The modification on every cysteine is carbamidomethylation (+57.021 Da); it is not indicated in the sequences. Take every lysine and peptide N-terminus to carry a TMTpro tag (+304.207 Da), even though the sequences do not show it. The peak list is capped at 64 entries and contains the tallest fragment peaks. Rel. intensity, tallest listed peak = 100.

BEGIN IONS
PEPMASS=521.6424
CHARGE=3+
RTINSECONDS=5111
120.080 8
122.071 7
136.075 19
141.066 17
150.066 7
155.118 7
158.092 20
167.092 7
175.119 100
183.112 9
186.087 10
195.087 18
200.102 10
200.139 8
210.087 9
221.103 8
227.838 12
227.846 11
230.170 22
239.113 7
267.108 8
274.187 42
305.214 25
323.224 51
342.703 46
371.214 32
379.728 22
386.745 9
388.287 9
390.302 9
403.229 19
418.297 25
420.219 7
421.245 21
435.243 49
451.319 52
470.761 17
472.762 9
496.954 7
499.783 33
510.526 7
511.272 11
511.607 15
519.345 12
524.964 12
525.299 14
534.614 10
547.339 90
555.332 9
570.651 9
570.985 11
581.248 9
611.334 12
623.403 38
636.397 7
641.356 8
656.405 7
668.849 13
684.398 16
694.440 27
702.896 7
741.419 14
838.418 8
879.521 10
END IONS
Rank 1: LEHGQATAK - 0.99
Calculated mass: 1561.9073 Da
Explained intensity: 49%
Backbone bonds with an ion: 7 of 8
Protein: Epiplakin (EPPK1, P58107)
Residues: 586-594
Residues the ladder does not order: T7-A8
Annotation: [(158.092, "GQ-28 internal"), (167.092, "HG-28 internal"), (186.087, "GQ internal"), (195.087, "HG internal"), (200.102, "QA internal"), (239.113, "EH-28 internal"), (267.108, "EH internal"), (305.214, "cleaved tag"), (342.703, "b3(2+)"), (371.214, "b4(2+)"), (390.302, "a1"), (418.297, "b1"), (435.243, "b5(2+)"), (451.319, "y1"), (470.761, "b6(2+)"), (499.783, "y7-18(2+)"), (519.345, "a2"), (547.339, "b2"), (623.403, "y3"), (656.405, "a3"), (684.398, "b3"), (694.440, "y4"), (741.419, "b4"), (879.521, "y6")]

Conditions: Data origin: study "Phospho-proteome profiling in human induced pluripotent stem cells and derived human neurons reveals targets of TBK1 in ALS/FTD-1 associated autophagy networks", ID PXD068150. The sample was taken from Homo sapiens. Sample conditions: method: TMTpro 18-plex, Orbitrap HCD MS2. Cleaved with trypsin. For these spectra the fragmentation method was HCD.